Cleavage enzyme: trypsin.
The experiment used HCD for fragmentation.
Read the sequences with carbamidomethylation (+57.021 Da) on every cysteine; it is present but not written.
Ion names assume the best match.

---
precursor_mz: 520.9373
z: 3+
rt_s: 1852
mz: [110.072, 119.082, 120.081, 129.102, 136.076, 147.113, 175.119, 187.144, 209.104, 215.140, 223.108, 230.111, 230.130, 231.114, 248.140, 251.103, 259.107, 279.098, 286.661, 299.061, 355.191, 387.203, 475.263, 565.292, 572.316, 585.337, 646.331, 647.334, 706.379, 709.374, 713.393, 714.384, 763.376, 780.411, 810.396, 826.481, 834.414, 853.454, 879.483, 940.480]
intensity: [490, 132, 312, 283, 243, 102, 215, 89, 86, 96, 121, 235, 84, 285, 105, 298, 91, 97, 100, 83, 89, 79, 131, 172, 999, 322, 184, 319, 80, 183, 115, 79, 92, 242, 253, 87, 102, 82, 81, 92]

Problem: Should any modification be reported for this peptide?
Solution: No, none to report.

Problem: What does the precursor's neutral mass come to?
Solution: 1559.790 Da, where the mass equals 3 times (m/z − 1.00728).

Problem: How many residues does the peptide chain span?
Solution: 15 residues long.

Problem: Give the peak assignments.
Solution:
y6: 572.316
immonium H: 110.072
immonium F: 120.081
internal SY: 251.103
immonium Y: 136.076
y8: 780.411
y1: 175.119
y7: 709.374
y11++: 565.292
y5: 475.263
internal SY-CO: 223.108
a2: 248.140
b8-H2O: 834.414
y6++: 286.661
b7-H2O: 763.376
b2-NH3: 259.107
y7++: 355.191
internal AH: 209.104
y9: 879.483

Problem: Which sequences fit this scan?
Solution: QFGVSYVAHPGGSVR (99%)

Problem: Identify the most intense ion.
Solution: m/z 572.316, ion y6, the last 6 residues (PGGSVR), charge 1+.

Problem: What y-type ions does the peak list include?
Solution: y1, y5, y6, y7, y8, y9 and y11.

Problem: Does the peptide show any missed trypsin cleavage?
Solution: None were missed.